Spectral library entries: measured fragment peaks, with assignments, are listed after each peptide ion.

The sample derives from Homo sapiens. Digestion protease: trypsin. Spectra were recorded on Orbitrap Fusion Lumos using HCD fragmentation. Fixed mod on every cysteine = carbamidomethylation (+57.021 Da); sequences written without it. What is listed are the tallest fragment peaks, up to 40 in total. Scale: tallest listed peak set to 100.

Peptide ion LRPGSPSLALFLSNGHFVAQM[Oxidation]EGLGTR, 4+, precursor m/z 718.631
[185.165, 14]
[187.072, 19] "internal EG"
[210.026, 26]
[233.166, 12]
[333.190, 12] "y(3)"
[369.142, 20]
[395.734, 11] "b(8)-18^2+"
[404.739, 11] "b(8)^2+"
[440.258, 31] "b(9)^2+"
[476.740, 26]
[503.296, 21] "y(5)"
[612.317, 12]
[632.339, 16] "y(6)"
[677.378, 18] "b(7)-18"
[695.387, 25] "b(7)"
[778.389, 13] "y(15)-64^2+"
[779.381, 14] "y(7)"
[808.470, 25] "b(8)"
[810.392, 27] "y(15)^2+"
[834.933, 13] "y(16)-64^2+"
[851.505, 13]
[858.434, 10]
[866.931, 25] "y(16)^2+"
[879.508, 74] "b(9)"
[890.466, 15]
[908.454, 19]
[914.464, 17]
[940.467, 27] "y(17)^2+"
[952.472, 100]
[964.599, 12] "a(10)"
[971.942, 31]
[978.469, 26] "y(9)"
[983.529, 10]
[992.593, 34] "b(10)"
[1013.533, 13]
[1065.541, 12]
[1077.542, 15] "y(10)"
[1139.656, 12] "b(11)"
[1160.608, 15] "y(11)-64"
[1224.611, 15] "y(11)"
Conf.: high, 99%